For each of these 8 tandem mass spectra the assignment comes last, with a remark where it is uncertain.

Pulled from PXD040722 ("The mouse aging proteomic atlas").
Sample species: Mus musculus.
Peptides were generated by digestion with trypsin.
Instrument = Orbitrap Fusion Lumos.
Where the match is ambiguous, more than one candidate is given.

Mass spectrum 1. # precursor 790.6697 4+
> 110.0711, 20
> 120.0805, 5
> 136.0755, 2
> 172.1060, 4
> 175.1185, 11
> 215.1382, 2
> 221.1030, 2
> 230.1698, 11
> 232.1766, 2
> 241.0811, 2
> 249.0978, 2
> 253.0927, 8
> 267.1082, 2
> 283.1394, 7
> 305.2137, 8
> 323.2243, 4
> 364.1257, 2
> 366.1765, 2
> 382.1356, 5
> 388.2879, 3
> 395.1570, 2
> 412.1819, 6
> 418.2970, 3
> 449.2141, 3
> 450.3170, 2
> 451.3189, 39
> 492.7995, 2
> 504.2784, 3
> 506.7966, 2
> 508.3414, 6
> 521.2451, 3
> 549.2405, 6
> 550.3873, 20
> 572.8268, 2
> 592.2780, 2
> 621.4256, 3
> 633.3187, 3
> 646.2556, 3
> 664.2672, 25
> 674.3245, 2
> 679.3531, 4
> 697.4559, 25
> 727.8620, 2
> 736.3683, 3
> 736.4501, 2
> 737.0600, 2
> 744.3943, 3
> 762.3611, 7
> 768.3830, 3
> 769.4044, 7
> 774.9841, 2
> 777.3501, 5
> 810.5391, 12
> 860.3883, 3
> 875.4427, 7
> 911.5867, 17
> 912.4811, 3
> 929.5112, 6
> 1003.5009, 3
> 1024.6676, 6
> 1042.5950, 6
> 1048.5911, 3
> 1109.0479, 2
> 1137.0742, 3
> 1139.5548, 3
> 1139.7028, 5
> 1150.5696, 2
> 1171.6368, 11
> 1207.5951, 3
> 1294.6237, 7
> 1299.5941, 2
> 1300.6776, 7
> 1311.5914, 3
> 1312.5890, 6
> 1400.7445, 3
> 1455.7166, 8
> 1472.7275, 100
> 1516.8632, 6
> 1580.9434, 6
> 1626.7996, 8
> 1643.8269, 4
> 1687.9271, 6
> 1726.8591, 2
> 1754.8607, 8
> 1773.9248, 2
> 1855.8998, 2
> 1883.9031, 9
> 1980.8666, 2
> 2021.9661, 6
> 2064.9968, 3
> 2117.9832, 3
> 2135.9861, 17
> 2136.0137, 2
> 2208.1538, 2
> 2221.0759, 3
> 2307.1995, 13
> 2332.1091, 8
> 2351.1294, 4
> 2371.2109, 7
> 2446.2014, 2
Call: (tmtpro)-RENGPALEEGDPGQEHDITLFVK(tmtpro)
Assignment confidence: 0.99
Mass error: +0.1 ppm
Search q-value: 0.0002
Interpreted peaks: {"b11": 1472.73, "y1": 451.32, "internal PGQEHD": 664.27, "y3": 697.46, "y2": 550.39, "H immonium": 110.07, "y5": 911.59, "b17": 2135.99, "y4": 810.54, "b8": 1171.64, "b15": 1883.90, "b14": 1754.86, "b19-H2O": 2332.11, "b13": 1626.80, "intact tag": 305.21, "internal HD": 253.09, "b9": 1300.68, "internal PGQ": 283.14, "internal PGQEH": 549.24, "internal PGQE": 412.18, "y12": 1687.93, "b7": 1042.60, "b6": 929.51, "y6": 1024.67, "internal EHD": 382.14, "F immonium": 120.08, "y7": 1139.70, "b10++": 679.35, "b17-H2O": 2117.98, "y17+++": 744.39, "b6-NH3": 912.48, "internal EH": 267.11, "internal HDI": 366.18, "a14": 1726.86, "internal IT": 215.14, "internal EHD-H2O": 364.13, "b16+++": 674.32, "a15": 1855.90, "internal EH-H2O": 249.10, "b11-H2O++": 727.86}

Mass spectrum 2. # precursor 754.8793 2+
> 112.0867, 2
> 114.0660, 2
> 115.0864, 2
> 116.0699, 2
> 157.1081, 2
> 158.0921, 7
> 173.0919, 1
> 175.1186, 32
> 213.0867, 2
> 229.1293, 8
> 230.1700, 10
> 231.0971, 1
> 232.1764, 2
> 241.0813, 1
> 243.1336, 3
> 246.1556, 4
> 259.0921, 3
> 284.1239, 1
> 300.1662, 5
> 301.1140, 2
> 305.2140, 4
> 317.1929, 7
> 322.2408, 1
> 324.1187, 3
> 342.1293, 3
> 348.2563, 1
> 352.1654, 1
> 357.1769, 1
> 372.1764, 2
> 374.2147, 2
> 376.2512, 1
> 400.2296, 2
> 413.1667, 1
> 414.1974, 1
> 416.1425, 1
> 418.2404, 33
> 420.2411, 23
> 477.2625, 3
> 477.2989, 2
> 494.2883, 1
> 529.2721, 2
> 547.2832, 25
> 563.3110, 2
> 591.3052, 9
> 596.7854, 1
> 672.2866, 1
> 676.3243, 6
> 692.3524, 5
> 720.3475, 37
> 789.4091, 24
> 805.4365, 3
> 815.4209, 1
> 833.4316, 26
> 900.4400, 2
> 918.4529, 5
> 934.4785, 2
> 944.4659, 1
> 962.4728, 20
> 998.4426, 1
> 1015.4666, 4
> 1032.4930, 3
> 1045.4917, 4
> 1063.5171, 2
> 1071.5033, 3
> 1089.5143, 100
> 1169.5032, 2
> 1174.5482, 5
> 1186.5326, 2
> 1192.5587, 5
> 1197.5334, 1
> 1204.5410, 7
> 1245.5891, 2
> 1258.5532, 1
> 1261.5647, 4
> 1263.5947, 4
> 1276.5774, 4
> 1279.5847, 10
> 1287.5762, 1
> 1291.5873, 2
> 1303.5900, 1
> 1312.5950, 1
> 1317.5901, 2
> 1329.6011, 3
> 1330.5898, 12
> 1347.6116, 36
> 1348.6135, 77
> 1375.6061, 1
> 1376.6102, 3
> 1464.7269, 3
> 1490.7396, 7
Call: (tmtpro)-DGNELEETAAR
Assignment confidence: 0.99
Mass error: +0.1 ppm
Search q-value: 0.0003
Interpreted peaks: {"y10": 1089.51, "b4": 720.35, "y4": 418.24, "y1": 175.12, "b5": 833.43, "y5": 547.28, "y7": 789.41, "b1": 420.24, "b6": 962.47, "b3": 591.31, "y2-NH3": 229.13, "y3": 317.19, "y1-NH3": 158.09, "y6": 676.32, "b8-H2O": 1174.55, "y8": 918.45, "y3-NH3": 300.17, "b8": 1192.56, "a4": 692.35, "y2": 246.16, "y9-NH3": 1015.47, "intact tag": 305.21, "b9": 1263.59, "y9": 1032.49, "a5": 805.44, "y10-H2O": 1071.50, "internal EL": 243.13, "b2": 477.26, "internal EE": 259.09, "R-NH3 immonium": 112.09, "internal GNE": 301.11, "y5-H2O": 529.27, "b9-H2O": 1245.59, "a6": 934.48, "internal ET-H2O": 213.09, "y4-H2O": 400.23, "y8-H2O": 900.44, "a3": 563.31, "internal ELE": 372.18, "y1-H2O": 157.11, "internal TA": 173.09, "b6-H2O": 944.47, "internal EE-H2O": 241.08, "internal GNEL": 414.20, "b5-H2O": 815.42, "internal ET": 231.10, "internal NEL": 357.18}

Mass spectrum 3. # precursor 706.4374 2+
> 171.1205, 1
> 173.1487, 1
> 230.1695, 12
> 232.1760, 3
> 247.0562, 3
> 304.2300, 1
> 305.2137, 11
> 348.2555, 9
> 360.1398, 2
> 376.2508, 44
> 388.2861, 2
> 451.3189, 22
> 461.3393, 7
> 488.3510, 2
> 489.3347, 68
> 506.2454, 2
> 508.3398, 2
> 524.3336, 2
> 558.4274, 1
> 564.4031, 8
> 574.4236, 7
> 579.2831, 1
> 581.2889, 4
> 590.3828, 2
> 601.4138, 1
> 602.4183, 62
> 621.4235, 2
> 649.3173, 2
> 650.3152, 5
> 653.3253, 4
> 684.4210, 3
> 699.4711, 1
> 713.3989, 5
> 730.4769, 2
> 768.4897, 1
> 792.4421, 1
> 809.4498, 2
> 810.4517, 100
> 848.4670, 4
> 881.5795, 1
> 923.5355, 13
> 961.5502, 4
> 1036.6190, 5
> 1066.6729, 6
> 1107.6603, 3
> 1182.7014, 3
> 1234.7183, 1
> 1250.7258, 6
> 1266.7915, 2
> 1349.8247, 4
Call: [+304.2071]-AILPC[+45.9877]IK[+304.2071]
Assignment confidence: 0.45
Not ruled out: [+304.2071]-AIIPC[+45.9877]IK[+304.2071] 0.45
Leucine and isoleucine cannot be told apart here.
Interpreted peaks for the leading candidate: {"y4": 810.45, "b2": 489.33, "b3": 602.42, "b1": 376.25, "y1": 451.32, "y5": 923.54, "intact tag": 305.21, "a1": 348.26, "y2": 564.40, "a2": 461.34, "a3": 574.42, "y3": 713.40, "y6": 1036.62, "b5": 848.47, "b6": 961.55, "internal PC[+45.9877]": 247.06, "internal LPC[+45.9877]": 360.14, "b4": 699.47, "y4-H2O": 792.44}

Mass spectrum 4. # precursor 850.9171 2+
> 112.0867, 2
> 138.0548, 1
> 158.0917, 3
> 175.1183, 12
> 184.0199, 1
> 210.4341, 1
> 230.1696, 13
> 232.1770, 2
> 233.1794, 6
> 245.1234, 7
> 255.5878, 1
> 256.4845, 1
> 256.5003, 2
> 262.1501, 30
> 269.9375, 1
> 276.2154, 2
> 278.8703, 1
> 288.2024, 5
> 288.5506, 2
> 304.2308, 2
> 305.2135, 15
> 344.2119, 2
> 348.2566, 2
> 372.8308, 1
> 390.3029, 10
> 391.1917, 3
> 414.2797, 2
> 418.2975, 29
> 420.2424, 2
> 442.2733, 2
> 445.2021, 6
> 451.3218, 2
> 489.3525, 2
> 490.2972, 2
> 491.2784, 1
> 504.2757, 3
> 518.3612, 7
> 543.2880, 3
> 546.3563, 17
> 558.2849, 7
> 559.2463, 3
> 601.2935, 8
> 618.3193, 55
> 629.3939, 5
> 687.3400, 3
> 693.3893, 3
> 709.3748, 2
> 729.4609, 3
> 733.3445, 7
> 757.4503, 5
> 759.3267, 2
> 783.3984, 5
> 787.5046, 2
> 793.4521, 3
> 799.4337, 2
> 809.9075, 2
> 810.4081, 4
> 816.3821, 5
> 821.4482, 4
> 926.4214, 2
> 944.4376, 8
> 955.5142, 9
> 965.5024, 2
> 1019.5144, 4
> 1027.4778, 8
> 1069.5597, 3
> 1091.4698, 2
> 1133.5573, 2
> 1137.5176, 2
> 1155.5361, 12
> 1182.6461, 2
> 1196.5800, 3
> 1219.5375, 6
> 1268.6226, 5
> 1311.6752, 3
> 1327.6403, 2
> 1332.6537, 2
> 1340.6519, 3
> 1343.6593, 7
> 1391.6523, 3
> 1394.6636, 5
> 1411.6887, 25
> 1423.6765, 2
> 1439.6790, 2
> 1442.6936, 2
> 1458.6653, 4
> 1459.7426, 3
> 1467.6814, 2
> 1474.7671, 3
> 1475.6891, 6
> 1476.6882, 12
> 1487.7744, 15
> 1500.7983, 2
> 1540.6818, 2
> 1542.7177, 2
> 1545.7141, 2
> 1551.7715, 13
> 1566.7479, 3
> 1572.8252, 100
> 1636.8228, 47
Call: (tmtpro)-LQM(ox)QM(ox)DNLESR
Assignment confidence: 0.99
Mass error: +0.1 ppm
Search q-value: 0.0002
Interpreted peaks: {"y5": 618.32, "y2": 262.15, "b1": 418.30, "a9": 1411.69, "b2": 546.36, "intact tag": 305.21, "y1": 175.12, "a1": 390.30, "y5-NH3": 601.29, "y8-CH4SO": 944.44, "y6": 733.34, "a2": 518.36, "y2-NH3": 245.12, "y10-CH4SO": 1219.54, "b4-CH4SO": 757.45, "b3-CH4SO": 629.39, "y7-CH4SO": 816.38, "b6-CH4SO": 1019.51, "b4": 821.45, "b3": 693.39, "y1-NH3": 158.09, "y3": 391.19, "y4": 504.28, "a4": 793.45, "b7-CH4SO": 1133.56, "b9": 1439.68, "y9-CH4SO": 1091.47, "R-NH3 immonium": 112.09}

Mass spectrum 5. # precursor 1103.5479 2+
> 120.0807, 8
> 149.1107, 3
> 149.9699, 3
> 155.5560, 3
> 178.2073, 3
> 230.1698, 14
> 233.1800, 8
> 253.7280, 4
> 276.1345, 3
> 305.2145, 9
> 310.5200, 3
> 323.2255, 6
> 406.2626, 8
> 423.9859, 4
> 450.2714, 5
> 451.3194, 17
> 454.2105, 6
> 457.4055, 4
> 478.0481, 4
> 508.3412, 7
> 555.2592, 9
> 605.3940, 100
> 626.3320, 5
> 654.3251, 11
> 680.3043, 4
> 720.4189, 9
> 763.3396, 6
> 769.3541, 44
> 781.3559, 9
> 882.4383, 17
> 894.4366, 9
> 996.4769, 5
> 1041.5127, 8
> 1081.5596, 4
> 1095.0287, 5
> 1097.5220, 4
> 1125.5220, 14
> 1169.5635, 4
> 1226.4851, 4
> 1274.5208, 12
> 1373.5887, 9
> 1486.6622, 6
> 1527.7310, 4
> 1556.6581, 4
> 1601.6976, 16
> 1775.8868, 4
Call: [+304.2071]-TC[+45.9877]VDINEC[+45.9877]VLDPGK[+304.2071]
Assignment confidence: 0.90
Interpreted peaks: {"y3": 605.39, "b4": 769.35, "y1": 451.32, "b5": 882.44, "b11": 1601.70, "b7": 1125.52, "b8": 1274.52, "b3": 654.33, "b9": 1373.59, "y4": 720.42, "b2": 555.26, "intact tag": 305.21, "b1": 406.26, "y2": 508.34, "b10": 1486.66, "b6": 996.48, "a3": 626.33, "precursor-NH3++": 1095.03, "y7": 1081.56, "a7": 1097.52}

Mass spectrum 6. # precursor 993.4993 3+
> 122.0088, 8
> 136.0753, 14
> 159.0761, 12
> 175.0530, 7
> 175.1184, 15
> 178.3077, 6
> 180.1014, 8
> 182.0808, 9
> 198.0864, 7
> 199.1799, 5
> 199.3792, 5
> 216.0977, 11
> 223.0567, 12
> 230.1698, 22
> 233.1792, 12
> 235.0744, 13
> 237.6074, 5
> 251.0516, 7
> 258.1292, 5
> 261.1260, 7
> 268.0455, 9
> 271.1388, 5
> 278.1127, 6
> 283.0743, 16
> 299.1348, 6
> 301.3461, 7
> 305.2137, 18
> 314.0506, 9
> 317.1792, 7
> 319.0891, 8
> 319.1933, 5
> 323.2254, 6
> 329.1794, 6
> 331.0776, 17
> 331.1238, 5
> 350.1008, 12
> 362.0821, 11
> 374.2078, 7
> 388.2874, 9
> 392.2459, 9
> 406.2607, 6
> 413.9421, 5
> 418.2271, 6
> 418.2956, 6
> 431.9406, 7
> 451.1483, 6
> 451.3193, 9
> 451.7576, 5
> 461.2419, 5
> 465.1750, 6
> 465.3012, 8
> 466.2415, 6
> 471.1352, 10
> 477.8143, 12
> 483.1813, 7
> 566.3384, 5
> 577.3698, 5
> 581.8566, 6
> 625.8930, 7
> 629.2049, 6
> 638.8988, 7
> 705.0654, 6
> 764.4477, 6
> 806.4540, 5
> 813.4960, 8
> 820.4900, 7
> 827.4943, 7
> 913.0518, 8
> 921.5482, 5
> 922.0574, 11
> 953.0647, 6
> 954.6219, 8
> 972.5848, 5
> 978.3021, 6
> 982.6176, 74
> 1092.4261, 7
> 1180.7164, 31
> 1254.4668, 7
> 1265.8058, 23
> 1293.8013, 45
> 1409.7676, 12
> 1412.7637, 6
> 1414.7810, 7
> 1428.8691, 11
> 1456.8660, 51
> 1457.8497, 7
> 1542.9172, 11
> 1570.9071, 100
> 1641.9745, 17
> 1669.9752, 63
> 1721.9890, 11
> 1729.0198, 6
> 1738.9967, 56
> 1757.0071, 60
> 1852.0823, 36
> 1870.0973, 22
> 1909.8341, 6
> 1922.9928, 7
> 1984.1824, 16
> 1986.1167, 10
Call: [+304.2071]-STGK[+304.2071]PTLYNVSLIM[+15.9949]SDTGGTC[+45.9877]Y
Assignment confidence: 0.90
Interpreted peaks: {"b9": 1570.91, "b4": 982.62, "b10": 1669.98, "b11": 1757.01, "b11-H2O": 1739.00, "b8": 1456.87, "b7": 1293.80, "b12-H2O": 1852.08, "b6": 1180.72, "a7": 1265.81, "b12": 1870.10, "intact tag": 305.21, "y2": 331.08, "a10": 1641.97, "Y immonium": 136.08, "internal M[+15.9949]S": 235.07, "internal TC[+45.9877]-CO": 223.06, "internal M[+15.9949]SD": 350.10, "internal TG": 159.08, "a9": 1542.92, "internal TGG": 216.10, "a8": 1428.87, "y4-H2O": 471.14, "b1": 392.25, "y1": 182.08, "a2": 465.30, "a4": 954.62, "internal TGG-H2O": 198.09, "internal LIM[+15.9949]": 374.21, "internal TC[+45.9877]": 251.05, "internal IM[+15.9949]": 261.13, "internal YN": 278.11, "a11": 1729.02, "internal M[+15.9949]SDT": 451.15, "y6-H2O": 629.20, "y9-H2O": 978.30, "b6-H2O++": 581.86, "internal SLIM[+15.9949]": 461.24, "internal DTGG": 331.12}

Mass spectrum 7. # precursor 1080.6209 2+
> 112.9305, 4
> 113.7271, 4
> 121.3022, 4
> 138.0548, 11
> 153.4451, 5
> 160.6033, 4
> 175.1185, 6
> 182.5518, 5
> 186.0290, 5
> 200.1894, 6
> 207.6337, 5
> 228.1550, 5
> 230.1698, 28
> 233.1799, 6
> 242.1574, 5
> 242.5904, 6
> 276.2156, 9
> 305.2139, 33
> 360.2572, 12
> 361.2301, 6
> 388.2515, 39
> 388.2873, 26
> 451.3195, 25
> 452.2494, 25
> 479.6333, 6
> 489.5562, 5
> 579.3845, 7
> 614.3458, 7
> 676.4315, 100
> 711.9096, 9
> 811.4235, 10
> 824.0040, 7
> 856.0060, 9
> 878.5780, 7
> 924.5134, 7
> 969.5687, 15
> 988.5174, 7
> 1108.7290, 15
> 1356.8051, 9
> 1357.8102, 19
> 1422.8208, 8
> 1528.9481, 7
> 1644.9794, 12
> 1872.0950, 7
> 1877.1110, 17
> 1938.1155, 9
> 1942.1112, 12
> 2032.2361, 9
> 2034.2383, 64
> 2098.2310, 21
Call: (tmtpro)-M(ox)PEM(ox)NIK(tmtpro)PQK(tmtpro)
Assignment confidence: 0.99
Mass error: +0.4 ppm
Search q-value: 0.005
Interpreted peaks: {"y3": 676.43, "intact tag": 305.21, "b1": 452.25, "y1": 451.32, "y4": 1108.73, "b3-CH4SO": 614.35}

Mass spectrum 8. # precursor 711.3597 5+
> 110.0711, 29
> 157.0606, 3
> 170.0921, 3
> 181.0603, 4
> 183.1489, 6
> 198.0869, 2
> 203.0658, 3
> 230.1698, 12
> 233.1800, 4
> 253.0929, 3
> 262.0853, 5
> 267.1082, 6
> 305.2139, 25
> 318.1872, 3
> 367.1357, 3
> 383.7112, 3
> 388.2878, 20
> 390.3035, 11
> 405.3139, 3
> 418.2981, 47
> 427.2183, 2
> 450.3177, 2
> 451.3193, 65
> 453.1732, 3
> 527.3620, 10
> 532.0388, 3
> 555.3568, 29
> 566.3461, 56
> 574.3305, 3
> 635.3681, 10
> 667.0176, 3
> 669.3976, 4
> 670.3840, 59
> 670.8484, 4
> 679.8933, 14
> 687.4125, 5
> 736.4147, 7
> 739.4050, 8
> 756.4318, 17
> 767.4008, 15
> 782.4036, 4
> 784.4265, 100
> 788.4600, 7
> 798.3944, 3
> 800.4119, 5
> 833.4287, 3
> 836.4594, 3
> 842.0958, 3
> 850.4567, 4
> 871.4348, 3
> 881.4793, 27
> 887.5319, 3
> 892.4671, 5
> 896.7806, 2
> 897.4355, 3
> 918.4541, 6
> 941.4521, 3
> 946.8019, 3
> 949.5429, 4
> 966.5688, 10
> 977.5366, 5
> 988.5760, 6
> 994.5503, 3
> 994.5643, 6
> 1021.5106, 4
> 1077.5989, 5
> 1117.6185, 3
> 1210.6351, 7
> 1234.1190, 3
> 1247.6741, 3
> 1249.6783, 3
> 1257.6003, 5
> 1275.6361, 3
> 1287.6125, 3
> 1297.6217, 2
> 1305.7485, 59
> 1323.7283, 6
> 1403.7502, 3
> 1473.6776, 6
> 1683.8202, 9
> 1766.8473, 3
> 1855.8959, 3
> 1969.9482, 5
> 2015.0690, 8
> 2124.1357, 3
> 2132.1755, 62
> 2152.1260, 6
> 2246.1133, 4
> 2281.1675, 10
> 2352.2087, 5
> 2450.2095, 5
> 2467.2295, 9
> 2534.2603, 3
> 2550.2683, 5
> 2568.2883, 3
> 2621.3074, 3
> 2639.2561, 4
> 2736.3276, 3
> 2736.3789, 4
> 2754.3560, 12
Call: (tmtpro)-LHDNPLTDENK(tmtpro)EHEADTANM(ox)SDK(tmtpro)
Assignment confidence: 0.99
Mass error: +0.0 ppm
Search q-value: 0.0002
Interpreted peaks: {"b4": 784.43, "y1": 451.32, "b3": 670.38, "y2": 566.35, "b1": 418.30, "H immonium": 110.07, "b2": 555.36, "b5": 881.48, "intact tag": 305.21, "a4": 756.43, "b4-NH3": 767.40, "a1": 390.30, "a6": 966.57, "b14": 2281.17, "y3-H2O": 635.37, "a2": 527.36, "b16": 2467.23, "b12": 2015.07, "y4-CH4SO": 736.41, "b8": 1210.64, "internal EH": 267.11, "b13": 2152.13, "b6": 994.56, "b19+++": 918.45, "b16-NH3": 2450.21, "b6-NH3": 977.54, "b17-H2O": 2550.27, "y4": 800.41, "b15": 2352.21, "b7-H2O": 1077.60, "internal NM(ox)": 262.09, "y5-CH4SO": 850.46, "y4-H2O": 782.40, "internal SD": 203.07, "a13": 2124.14, "internal HEAD": 453.17, "b16++": 1234.12, "b17-H2O++": 1275.64, "b18-H2O": 2621.31, "b19-NH3": 2736.33, "internal HD": 253.09, "y3-H2O++": 318.19, "internal HDN": 367.14, "y5-NH3": 897.44, "b17": 2568.29, "b4-H2O++": 383.71, "internal PLTD": 427.22}